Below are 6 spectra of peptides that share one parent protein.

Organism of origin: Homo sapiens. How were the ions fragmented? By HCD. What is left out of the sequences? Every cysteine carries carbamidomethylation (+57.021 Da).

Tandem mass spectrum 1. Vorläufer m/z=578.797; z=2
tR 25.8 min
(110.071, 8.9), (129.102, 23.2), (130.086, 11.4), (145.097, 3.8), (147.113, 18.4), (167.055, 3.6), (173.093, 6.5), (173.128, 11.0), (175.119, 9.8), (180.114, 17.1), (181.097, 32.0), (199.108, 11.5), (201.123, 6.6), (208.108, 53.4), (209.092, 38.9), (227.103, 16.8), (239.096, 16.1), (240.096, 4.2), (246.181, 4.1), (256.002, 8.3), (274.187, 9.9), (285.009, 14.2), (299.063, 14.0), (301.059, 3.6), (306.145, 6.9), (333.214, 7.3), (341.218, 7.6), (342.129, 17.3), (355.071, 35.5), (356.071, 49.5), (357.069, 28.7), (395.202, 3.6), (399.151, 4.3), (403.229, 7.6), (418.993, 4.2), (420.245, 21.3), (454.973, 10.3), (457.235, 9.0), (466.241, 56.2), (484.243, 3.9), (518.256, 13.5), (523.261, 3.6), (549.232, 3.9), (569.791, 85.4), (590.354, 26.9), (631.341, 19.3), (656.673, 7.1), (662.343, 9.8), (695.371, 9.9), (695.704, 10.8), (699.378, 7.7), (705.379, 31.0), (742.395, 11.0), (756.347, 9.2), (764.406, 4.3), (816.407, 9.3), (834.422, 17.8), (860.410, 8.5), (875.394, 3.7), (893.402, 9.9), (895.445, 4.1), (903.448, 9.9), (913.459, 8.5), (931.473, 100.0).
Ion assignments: 147.11 -> y1 +K; 246.18 -> y2 +V; 333.21 -> y3 +S; 420.25 -> y4 +S; 590.35 -> y6 +GI; 705.38 -> y7 +D; 834.42 -> y8 +E; 931.47 -> y9 +P; 466.24 -> y9++; 129.10 -> y1-H2O; 130.09 -> y1-NH3; 816.41 -> y8-H2O; 913.46 -> y9-H2O; 457.24 -> y9-H2O++; 208.11 -> b2-H2O; 209.09 -> b2-NH3; 306.15 -> b3-NH3; 549.23 -> b5-H2O; 893.40 -> b9-H2O; 569.79 -> precursor-H2O++; 173.13 -> internal IS-CO; 199.11 -> internal PE-CO; 201.12 -> internal IS; 227.10 -> internal PE; 342.13 -> internal PED; 399.15 -> internal PEDG
Proposed peptides:
1. QPPEDGISSVK (99%)

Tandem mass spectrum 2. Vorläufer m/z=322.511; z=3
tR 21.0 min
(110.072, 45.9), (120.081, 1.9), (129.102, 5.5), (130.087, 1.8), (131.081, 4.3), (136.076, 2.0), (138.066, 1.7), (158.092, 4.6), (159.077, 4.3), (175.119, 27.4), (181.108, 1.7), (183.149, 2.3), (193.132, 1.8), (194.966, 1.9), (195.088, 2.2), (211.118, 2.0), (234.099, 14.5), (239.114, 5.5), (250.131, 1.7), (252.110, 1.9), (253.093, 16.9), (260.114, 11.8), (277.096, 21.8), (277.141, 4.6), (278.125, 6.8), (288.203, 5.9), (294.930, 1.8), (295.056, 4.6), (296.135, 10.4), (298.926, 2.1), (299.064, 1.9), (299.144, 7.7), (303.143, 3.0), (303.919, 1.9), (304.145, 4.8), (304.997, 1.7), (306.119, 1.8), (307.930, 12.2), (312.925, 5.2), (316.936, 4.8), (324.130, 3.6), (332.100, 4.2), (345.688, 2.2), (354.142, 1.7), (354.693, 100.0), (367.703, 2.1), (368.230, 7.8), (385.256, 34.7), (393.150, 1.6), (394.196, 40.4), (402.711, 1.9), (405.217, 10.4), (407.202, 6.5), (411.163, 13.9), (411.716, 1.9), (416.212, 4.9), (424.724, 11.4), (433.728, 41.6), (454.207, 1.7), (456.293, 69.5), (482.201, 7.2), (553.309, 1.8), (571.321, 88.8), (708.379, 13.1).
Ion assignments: 175.12 -> y1 +R; 288.20 -> y2 +I; 385.26 -> y3 +P; 193.13 -> y3++; 456.29 -> y4 +A; 571.32 -> y5 +D; 708.38 -> y6 +H; 354.69 -> y6++; 405.22 -> y7++ +T; 433.73 -> y8++ +G; 158.09 -> y1-NH3; 368.23 -> y3-NH3; 553.31 -> y5-H2O; 345.69 -> y6-H2O++; 424.72 -> y8-H2O++; 129.10 -> a2; 131.08 -> internal GT-CO; 159.08 -> internal GT; 211.12 -> internal TH-CO; 239.11 -> internal TH; 253.09 -> internal HD; 278.13 -> internal GTH-H2O; 296.14 -> internal GTH; 324.13 -> internal HDA; 354.14 -> internal THD; 411.16 -> internal GTHD; 110.07 -> imm. H
Proposed peptides:
1. VGTHDAPIR (99%)

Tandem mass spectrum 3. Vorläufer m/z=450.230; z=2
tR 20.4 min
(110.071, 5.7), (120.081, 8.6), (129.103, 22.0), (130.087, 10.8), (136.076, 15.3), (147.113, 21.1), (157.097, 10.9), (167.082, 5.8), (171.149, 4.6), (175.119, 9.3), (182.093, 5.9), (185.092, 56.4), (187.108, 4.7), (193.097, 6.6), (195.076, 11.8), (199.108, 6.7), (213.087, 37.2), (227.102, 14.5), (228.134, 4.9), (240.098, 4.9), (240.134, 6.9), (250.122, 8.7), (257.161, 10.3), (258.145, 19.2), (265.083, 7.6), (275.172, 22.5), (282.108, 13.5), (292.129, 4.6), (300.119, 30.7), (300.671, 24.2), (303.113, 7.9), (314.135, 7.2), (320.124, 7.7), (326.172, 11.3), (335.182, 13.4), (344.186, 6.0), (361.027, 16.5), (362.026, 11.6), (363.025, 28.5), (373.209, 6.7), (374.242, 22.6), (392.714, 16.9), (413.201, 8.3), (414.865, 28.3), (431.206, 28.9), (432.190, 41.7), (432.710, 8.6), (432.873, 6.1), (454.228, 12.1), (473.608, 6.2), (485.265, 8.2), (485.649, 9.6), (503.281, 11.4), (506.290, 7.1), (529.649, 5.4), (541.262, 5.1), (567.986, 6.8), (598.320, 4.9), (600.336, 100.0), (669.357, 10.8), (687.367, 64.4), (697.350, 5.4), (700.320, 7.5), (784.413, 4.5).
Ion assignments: 147.11 -> y1 +K; 275.17 -> y2 +Q; 374.24 -> y3 +V; 503.28 -> y4 +E; 600.34 -> y5 +P; 300.67 -> y5++; 687.37 -> y6 +S; 344.19 -> y6++; 784.41 -> y7 +P; 392.71 -> y7++; 213.09 -> b2 +DP; 300.12 -> b3 +S; 129.10 -> y1-H2O; 130.09 -> y1-NH3; 257.16 -> y2-H2O; 258.15 -> y2-NH3; 669.36 -> y6-H2O; 335.18 -> y6-H2O++; 195.08 -> b2-H2O; 282.11 -> b3-H2O; 185.09 -> a2; 199.11 -> internal PE-CO; 227.10 -> internal PE; 228.13 -> internal VQ; 314.14 -> internal SPE; 326.17 -> internal PEV; 413.20 -> internal SPEV; 454.23 -> internal PEVQ
Proposed peptides:
1. DPSPEVQK (99%)

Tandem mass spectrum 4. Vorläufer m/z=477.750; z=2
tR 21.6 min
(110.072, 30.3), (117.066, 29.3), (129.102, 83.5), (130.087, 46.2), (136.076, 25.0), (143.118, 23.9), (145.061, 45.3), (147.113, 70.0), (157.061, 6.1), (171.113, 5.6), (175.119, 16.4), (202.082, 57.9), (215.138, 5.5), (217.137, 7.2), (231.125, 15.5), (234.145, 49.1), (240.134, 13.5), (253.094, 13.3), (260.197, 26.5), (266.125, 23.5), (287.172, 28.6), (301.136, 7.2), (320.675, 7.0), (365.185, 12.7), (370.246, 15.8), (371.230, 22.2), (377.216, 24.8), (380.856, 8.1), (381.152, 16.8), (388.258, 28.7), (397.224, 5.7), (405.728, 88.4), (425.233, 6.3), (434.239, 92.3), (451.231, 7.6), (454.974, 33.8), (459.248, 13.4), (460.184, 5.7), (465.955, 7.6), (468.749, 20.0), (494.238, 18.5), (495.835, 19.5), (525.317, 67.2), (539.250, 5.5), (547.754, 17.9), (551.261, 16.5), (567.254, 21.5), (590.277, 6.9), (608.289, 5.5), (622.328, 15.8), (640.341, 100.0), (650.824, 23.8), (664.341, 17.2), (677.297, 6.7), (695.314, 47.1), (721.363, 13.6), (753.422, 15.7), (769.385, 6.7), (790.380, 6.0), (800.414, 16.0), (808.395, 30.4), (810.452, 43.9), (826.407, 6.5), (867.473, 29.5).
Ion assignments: 147.11 -> y1 +K; 260.20 -> y2 +L; 388.26 -> y3 +Q; 525.32 -> y4 +H; 640.34 -> y5 +D; 320.68 -> y5++; 753.42 -> y6 +L; 377.22 -> y6++; 810.45 -> y7 +G; 405.73 -> y7++; 867.47 -> y8 +G; 434.24 -> y8++; 145.06 -> b2 +SG; 202.08 -> b3 +G; 567.25 -> b6 +LDH; 695.31 -> b7 +Q; 808.40 -> b8 +L; 129.10 -> y1-H2O; 130.09 -> y1-NH3; 370.25 -> y3-H2O; 371.23 -> y3-NH3; 622.33 -> y5-H2O; 425.23 -> y8-H2O++; 677.30 -> b7-H2O; 790.38 -> b8-H2O; 117.07 -> a2; 468.75 -> precursor-H2O++; 143.12 -> internal GL-CO; 171.11 -> internal GL; 253.09 -> internal DH; 266.13 -> internal HQ; 381.15 -> internal DHQ; 494.24 -> internal LDHQ; 110.07 -> imm. H
Proposed peptides:
1. SGGLDHQLK (90%)

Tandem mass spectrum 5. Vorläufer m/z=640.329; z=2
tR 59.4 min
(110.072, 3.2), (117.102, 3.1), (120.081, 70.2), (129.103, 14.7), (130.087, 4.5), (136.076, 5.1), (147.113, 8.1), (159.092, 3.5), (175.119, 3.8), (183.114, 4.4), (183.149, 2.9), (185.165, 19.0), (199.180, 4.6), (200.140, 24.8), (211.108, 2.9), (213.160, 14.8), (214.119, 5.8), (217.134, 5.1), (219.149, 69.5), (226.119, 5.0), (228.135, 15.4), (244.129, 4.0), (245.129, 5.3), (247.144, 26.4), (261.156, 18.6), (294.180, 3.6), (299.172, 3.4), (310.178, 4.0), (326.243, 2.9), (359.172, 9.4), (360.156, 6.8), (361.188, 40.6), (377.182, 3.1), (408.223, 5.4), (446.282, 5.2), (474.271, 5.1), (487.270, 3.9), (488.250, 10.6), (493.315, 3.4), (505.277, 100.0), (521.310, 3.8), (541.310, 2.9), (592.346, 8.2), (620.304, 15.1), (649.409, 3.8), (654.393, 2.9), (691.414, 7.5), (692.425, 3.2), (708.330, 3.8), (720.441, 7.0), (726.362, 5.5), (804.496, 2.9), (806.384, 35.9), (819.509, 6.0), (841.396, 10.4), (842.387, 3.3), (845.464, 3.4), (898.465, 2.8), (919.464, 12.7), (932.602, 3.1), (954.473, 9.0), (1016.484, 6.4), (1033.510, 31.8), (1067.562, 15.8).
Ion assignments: 147.11 -> y1 +K; 261.16 -> y2 +N; 408.22 -> y3 +F; 505.28 -> y4 +P; 620.30 -> y5 +D; 806.38 -> y6 +W; 919.46 -> y7 +I; 1033.51 -> y8 +N; 247.14 -> b2 +FV; 361.19 -> b3 +N; 474.27 -> b4 +I; 129.10 -> y1-H2O; 130.09 -> y1-NH3; 244.13 -> y2-NH3; 487.27 -> y4-H2O; 488.25 -> y4-NH3; 1016.48 -> y8-NH3; 219.15 -> a2; 200.14 -> internal NI-CO; 214.12 -> internal VN; 217.13 -> internal PF-CO; 228.14 -> internal NI; 245.13 -> internal PF; 359.17 -> internal PFN; 360.16 -> internal DPF; 120.08 -> imm. F; 159.09 -> imm. W
Proposed peptides:
1. FVNIWDPFNK (99%)

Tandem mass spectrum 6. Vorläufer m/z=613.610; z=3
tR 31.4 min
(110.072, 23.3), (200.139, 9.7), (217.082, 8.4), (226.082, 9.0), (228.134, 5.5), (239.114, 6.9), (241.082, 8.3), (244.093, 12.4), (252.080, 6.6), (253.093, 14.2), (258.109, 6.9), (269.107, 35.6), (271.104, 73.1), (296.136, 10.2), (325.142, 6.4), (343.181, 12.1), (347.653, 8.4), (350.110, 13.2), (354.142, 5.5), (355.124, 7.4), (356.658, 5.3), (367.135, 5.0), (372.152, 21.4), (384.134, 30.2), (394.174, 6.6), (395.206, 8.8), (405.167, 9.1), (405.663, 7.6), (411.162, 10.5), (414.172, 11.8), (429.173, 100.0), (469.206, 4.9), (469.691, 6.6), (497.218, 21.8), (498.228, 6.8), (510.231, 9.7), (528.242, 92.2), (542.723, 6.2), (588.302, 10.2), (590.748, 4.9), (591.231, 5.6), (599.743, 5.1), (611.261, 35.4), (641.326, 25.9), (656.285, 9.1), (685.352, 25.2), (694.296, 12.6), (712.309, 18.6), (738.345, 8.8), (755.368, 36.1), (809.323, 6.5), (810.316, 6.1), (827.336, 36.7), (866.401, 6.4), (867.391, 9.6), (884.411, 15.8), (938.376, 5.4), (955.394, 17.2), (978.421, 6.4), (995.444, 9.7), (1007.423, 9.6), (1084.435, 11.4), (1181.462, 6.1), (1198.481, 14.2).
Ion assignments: 271.10 -> y2 +HD; 372.15 -> y3 +T; 429.17 -> y4 +G; 528.24 -> y5 +V; 641.33 -> y6 +L; 755.37 -> y7 +N; 884.41 -> y8 +E; 269.11 -> b2 +MH; 384.13 -> b3 +D; 497.22 -> b4 +L; 611.26 -> b5 +N; 712.31 -> b6 +T; 356.66 -> b6++; 827.34 -> b7 +D; 414.17 -> b7++; 955.39 -> b8 +Q; 1084.44 -> b9 +E; 542.72 -> b9++; 1198.48 -> b10 +N; 599.74 -> b10++; 656.29 -> b11++ +L; 253.09 -> y2-H2O; 354.14 -> y3-H2O; 411.16 -> y4-H2O; 510.23 -> y5-H2O; 738.35 -> y7-NH3; 866.40 -> y8-H2O; 867.39 -> y8-NH3; 995.44 -> y9-NH3; 498.23 -> y9-NH3++; 694.30 -> b6-H2O; 347.65 -> b6-H2O++; 809.32 -> b7-H2O; 810.32 -> b7-NH3; 405.17 -> b7-H2O++; 405.66 -> b7-NH3++; 938.38 -> b8-NH3; 469.69 -> b8-NH3++; 1181.46 -> b10-NH3; 591.23 -> b10-NH3++; 200.14 -> internal LN-CO; 217.08 -> internal TD; 228.13 -> internal LN; 239.11 -> internal TH; 244.09 -> internal DQ; 258.11 -> internal QE; 296.14 -> internal GTH; 395.21 -> internal VGTH; 110.07 -> imm. H
Proposed peptides:
1. MHDLNTDQENLVGTHD (90%)

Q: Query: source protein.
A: Mitotic checkpoint protein BUB3 (BUB3, O43684).

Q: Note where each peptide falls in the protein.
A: QPPEDGISSVK (11-21), SGGLDHQLK (72-80), MHDLNTDQENLVGTHD (81-96), VGTHDAPIR (92-100), DPSPEVQK (209-216), FVNIWDPFNK (257-266).

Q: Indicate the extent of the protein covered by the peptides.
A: covered=58; length=328 residues; coverage=18%